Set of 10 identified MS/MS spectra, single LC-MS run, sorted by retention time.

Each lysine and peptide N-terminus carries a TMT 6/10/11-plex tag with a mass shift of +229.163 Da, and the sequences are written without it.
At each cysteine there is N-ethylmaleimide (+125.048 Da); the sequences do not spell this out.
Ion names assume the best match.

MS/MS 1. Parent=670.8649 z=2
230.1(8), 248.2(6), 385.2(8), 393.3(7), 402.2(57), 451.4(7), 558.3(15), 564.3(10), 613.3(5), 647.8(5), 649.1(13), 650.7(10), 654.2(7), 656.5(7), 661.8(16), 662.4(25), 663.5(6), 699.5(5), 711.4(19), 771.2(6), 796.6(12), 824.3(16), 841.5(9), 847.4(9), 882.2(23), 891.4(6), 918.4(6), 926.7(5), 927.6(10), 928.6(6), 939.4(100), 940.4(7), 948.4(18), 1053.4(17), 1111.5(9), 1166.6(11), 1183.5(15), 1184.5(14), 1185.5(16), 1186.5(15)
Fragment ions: 939.4 [b6]; 402.2 [y3]; 711.4 [b4]; 948.4 [y8]; 1053.4 [b7]; 661.8 [prec-H2O++]; 824.3 [b5]; 1166.6 [b8]; 564.3 [b3]; 385.2 [y3-NH3]; 940.4 [b6 M+1]; 393.3 [b1]; 891.4 [y7]; 613.3 [y5-NH3]
Best hit: YGNFIDNLR
Certainty: 99%
PTMs: only the fixed ones
Chemical formula: C58[13C]4H94N15[15N]O17
Theoretical neutral mass: 1339.7087 Da
Matched intensity: 53%
Organism: Mus musculus
Neutral mass: 1339.715 Da

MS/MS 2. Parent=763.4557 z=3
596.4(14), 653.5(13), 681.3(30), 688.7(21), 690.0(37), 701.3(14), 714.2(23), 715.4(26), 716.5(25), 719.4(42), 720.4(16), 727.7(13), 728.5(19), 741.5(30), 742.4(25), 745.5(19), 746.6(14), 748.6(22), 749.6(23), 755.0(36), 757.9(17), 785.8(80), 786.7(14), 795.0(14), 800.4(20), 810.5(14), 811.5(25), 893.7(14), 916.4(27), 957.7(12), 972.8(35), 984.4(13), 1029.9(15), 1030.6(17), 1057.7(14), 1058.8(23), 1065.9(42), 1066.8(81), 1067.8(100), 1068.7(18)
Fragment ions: 785.8 [b10++]; 719.4 [y4]; 972.8 [y13++]; 916.4 [y12++]; 688.7 [y8++]; 800.4 [b5]; 720.4 [y4 M+1]; 701.3 [b4]
Best hit: DLNEVIAIKDSQQK
Certainty: 99%
PTMs: only the fixed ones
Chemical formula: C92[13C]12H177N22[15N]3O31
Theoretical neutral mass: 2287.3356 Da
Matched intensity: 24%
Organism: Mus musculus
Neutral mass: 2287.345 Da

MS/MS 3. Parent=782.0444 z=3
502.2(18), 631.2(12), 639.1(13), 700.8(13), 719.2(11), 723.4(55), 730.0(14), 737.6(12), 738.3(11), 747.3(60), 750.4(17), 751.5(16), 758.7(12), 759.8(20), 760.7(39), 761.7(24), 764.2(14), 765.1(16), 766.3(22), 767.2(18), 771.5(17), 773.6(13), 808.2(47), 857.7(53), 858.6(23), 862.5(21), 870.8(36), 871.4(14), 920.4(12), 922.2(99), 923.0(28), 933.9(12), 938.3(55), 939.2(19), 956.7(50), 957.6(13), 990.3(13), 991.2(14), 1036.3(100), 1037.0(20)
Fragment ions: 1036.3 [b16++]; 922.2 [b15++]; 747.3 [b18+++]; 723.4 [b17+++]; 857.7 [b14++]; 808.2 [b13++]; 502.2 [y4]; 700.8 [b10++]; 631.2 [y5]
Best hit: HPHDIIDDINSGAVECPAS
Certainty: 90%
PTMs: only the fixed ones
Chemical formula: C97[13C]4H155N26[15N]O35S
Theoretical neutral mass: 2343.1004 Da
Matched intensity: 43%
Organism: Mus musculus
Neutral mass: 2343.111 Da

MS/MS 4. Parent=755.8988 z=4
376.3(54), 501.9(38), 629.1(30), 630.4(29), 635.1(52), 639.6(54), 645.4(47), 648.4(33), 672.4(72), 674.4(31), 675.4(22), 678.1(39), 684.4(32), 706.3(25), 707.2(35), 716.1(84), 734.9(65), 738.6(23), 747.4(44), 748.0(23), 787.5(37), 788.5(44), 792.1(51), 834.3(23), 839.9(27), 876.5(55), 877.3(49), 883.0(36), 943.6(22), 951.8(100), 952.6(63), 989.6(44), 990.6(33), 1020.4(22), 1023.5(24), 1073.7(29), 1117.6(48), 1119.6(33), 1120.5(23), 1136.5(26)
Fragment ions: 951.8 [y14++]; 876.5 [y5]; 376.3 [y1]; 989.6 [y6]; 648.4 [y4]; 1119.6 [b9]; 990.6 [y6 M+1]; 630.4 [y4-H2O]; 839.9 [b21+++]; 834.3 [y12++]; 1120.5 [b9 M+1]; 1020.4 [b8]
Best hit: TTPMDSTGVPHVLEHTVLCGSQK
Certainty: 90%
PTMs: only the fixed ones
Chemical formula: C125[13C]8H216N32[15N]2O41S2
Theoretical neutral mass: 3019.5513 Da
Matched intensity: 29%
Organism: Mus musculus
Neutral mass: 3019.566 Da

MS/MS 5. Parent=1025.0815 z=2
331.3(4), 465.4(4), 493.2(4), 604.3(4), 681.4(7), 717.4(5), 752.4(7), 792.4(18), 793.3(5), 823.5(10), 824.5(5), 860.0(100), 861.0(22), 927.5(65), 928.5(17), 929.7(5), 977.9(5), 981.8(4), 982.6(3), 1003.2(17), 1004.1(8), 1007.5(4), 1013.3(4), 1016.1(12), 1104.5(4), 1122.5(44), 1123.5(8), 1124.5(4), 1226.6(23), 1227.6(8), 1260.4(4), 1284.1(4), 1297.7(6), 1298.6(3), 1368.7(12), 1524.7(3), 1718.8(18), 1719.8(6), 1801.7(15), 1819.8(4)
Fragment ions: 860.0 [y14++]; 927.5 [y5]; 1122.5 [b10]; 1226.6 [y8]; 1718.8 [y14]; 928.5 [y5 M+1]; 1016.1 [prec-H2O++]; 1368.7 [y10]; 823.5 [b7]; 1123.5 [b10 M+1]; 1227.6 [y8 M+1]; 752.4 [b6]; 681.4 [b5]; 1719.8 [y14 M+1]; 1297.7 [y9]; 717.4 [y3]; 824.5 [b7 M+1]; 1104.5 [b10-H2O]; 1007.5 [b9]; 604.3 [y2]; 331.3 [b1]; 1298.6 [y9 M+1]; 1524.7 [y12]
Best hit: TPPGVAAPSDPLLCK
Certainty: 99%
PTMs: only the fixed ones
Chemical formula: C87[13C]8H155N19[15N]2O26S
Theoretical neutral mass: 2048.1382 Da
Matched intensity: 74%
Organism: Mus musculus
Neutral mass: 2048.148 Da

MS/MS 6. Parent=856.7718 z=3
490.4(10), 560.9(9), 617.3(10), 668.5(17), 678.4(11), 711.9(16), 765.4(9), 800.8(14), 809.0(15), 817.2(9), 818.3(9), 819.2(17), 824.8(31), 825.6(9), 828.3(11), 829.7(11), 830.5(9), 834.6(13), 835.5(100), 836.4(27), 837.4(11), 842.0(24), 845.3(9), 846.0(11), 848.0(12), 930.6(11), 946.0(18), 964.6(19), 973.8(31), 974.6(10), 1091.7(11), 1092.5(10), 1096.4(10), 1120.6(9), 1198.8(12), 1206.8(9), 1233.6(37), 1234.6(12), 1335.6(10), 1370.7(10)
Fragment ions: 1233.6 [b8]; 946.0 [b14++]; 668.5 [y10++]; 1234.6 [b8 M+1]; 678.4 [y4]; 1335.6 [y10]; 490.4 [y2]; 1120.6 [b7 or y17++]; 765.4 [y5]
Best hit: VEQYLEELPDTEQSGMNK
Certainty: 90%
PTMs: only the fixed ones
Chemical formula: C105[13C]8H180N24[15N]2O39S
Theoretical neutral mass: 2567.2831 Da
Matched intensity: 21%
Organism: Mus musculus
Neutral mass: 2567.294 Da

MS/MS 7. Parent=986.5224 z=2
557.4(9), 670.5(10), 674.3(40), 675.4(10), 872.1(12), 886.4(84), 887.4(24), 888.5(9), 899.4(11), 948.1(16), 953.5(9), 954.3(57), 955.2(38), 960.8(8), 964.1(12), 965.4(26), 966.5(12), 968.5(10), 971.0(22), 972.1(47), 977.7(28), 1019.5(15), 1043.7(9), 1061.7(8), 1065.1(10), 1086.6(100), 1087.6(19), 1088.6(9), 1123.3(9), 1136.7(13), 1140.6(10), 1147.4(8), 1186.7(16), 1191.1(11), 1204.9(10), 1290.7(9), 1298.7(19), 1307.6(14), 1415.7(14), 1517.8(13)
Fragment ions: 1086.6 [b7]; 886.4 [y8]; 674.3 [y6]; 977.7 [prec-H2O++]; 887.4 [y8 M+1]; 1298.7 [b9]; 1087.6 [b7 M+1]; 1415.7 [y13]; 670.5 [b3]; 675.4 [y6 M+1]; 953.5 [b6-H2O]; 557.4 [b2]
Best hit: CVLTTVDPDTGIIDR
Certainty: 90%
PTMs: only the fixed ones
Chemical formula: C82[13C]4H143N20[15N]O29S
Theoretical neutral mass: 1971.0186 Da
Matched intensity: 45%
Organism: Mus musculus
Neutral mass: 1971.030 Da

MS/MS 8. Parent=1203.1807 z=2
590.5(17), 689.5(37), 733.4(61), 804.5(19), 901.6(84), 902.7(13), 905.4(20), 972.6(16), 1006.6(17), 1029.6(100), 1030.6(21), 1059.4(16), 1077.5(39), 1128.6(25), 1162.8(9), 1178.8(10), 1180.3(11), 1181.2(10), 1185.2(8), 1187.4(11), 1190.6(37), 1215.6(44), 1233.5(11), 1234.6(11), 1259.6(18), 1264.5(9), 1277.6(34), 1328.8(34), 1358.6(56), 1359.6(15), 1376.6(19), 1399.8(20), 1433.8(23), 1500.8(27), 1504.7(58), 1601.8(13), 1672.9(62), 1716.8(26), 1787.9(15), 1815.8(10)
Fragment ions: 1029.6 [y8]; 901.6 [y6]; 1672.9 [y15]; 733.4 [b5]; 1504.7 [b14]; 1358.6 [b12-H2O]; 1215.6 [y10]; 1077.5 [b9]; 1190.6 [b10]; 689.5 [y4]; 1328.8 [y11]; 1277.6 [b11]; 1500.8 [y13]; 1716.8 [b16]; 1128.6 [y9]; 1433.8 [b13]; 1030.6 [y8 M+1]; 905.4 [b7]; 1399.8 [y12]; 1376.6 [b12]; 804.5 [y5]; 1259.6 [b11-H2O]; 1006.6 [b8]; 590.5 [y3]; 1059.4 [b9-H2O]; 972.6 [y7]; 1787.9 [y16 or a17]; 1359.6 [b12-H2O M+1]; 1601.8 [b15 or y14]; 902.7 [y6 M+1]; 1815.8 [b17]
Best hit: MSGIDATTALSVGAPDVTLK
Certainty: 99%
PTMs: only the fixed ones
Chemical formula: C99[13C]8H183N23[15N]2O34S
Theoretical neutral mass: 2404.3289 Da
Matched intensity: 92%
Organism: Mus musculus
Neutral mass: 2404.347 Da

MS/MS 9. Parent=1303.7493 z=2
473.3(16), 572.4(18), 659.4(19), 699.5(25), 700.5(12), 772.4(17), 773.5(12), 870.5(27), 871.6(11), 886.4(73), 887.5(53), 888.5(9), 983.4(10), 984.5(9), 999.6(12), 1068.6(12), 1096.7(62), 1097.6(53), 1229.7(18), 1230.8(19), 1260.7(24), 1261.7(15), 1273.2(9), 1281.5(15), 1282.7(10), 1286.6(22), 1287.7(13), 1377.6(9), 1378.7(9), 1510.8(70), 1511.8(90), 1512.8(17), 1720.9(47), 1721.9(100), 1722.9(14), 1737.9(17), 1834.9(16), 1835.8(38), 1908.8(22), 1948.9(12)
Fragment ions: 886.4 [b6]; 1510.8 [y12]; 1096.7 [b8]; 887.5 [b6 M+1]; 1097.6 [b8 M+1]; 1720.9 [y14]; 870.5 [y6]; 699.5 [y4]; 659.4 [b4]; 1229.7 [y9]; 572.4 [b3]; 772.4 [b5]; 1834.9 [y15]; 473.3 [b2]; 999.6 [y7]; 700.5 [y4 M+1]; 1068.6 [a8]; 871.6 [y6 M+1]
Best hit: NEVSLNPLPLATEEGNPLLK
Certainty: 99%
PTMs: only the fixed ones
Chemical formula: C111[13C]8H198N26[15N]2O36
Theoretical neutral mass: 2605.4733 Da
Matched intensity: 53%
Organism: Mus musculus
Neutral mass: 2605.484 Da

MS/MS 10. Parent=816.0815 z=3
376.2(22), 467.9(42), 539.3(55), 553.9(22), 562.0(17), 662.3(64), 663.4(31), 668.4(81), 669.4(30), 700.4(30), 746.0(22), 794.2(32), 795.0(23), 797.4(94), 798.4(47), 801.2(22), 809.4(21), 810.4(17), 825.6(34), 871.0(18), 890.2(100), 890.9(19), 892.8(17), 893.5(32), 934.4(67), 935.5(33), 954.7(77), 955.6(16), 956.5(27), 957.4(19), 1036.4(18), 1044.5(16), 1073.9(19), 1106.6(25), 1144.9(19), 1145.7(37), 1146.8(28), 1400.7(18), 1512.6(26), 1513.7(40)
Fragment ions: 890.2 [b12++]; 797.4 [y4]; 668.4 [y3]; 954.7 [b13++]; 934.4 [y5]; 662.3 [b4]; 539.3 [y2]; 798.4 [y4 M+1]; 467.9 [y5++]; 825.6 [b11++]; 935.5 [y5 M+1]; 663.4 [b4 M+1]; 700.4 [b9++]; 669.4 [y3 M+1]; 956.5 [b6]; 1512.6 [b10]; 746.0 [y9++]; 376.2 [y1]; 809.4 [b5]; 1073.9 [y14++]; 957.4 [b6 M+1]; 1036.4 [b14++]; 892.8 [y11++]
Best hit: AFVDFFSQCLHEEYK
Certainty: 99%
PTMs: only the fixed ones
Chemical formula: C109[13C]8H166N22[15N]2O31S
Theoretical neutral mass: 2445.2081 Da
Matched intensity: 71%
Organism: Mus musculus
Neutral mass: 2445.223 Da

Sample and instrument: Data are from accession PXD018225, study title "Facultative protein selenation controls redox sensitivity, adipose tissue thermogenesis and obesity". Sample source (organism): Mus musculus. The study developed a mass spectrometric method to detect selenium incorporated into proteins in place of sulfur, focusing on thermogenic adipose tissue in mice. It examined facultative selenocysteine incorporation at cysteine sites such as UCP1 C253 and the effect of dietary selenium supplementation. Proteins were digested with trypsin. Tandem mass spectra were obtained on LTQ Orbitrap Velos by means of CID fragmentation. Expect fragment mass errors of up to 0.5 m/z.